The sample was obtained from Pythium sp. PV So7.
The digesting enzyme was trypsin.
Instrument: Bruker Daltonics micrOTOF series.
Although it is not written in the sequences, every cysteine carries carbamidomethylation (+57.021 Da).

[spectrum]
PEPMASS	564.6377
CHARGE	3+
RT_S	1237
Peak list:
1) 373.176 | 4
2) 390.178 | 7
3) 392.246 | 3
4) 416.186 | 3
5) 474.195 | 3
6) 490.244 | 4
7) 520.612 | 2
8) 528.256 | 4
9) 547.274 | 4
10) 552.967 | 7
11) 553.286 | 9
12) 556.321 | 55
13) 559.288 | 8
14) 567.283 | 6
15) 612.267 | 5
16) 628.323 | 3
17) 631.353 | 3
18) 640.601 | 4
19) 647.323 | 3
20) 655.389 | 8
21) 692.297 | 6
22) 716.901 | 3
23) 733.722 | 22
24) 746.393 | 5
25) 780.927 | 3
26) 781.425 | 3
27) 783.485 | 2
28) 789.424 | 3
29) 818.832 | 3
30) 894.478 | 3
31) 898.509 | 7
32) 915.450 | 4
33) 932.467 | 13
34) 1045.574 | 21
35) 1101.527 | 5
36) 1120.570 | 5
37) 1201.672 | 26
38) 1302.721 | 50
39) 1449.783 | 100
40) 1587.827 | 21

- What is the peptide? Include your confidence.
  NQFTGVFDKVPNVAR
Probability correct: 99%
Could also be: none close

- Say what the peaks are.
  1449.783 [y13], 556.321 [y5], 1302.721 [y12], 1201.672 [y11], 1045.574 [y9], 655.389 [y6], 898.509 [y8], 390.178 [b3], 647.323 [b6], 392.246 [y7^2+], 474.195 [b4-NH3], 789.424 [y14^2+], 783.485 [y7]